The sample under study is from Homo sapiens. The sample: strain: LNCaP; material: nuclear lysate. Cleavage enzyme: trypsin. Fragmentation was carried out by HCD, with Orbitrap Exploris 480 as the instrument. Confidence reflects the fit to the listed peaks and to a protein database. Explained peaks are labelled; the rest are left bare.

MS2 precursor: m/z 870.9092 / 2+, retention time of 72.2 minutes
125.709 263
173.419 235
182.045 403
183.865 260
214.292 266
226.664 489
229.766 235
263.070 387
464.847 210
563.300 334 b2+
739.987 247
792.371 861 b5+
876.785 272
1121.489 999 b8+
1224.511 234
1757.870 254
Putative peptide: (+304.21)-EEGGDVDDLLDM(+15.99)I 0.30
Measured neutral mass: 1739.804 Da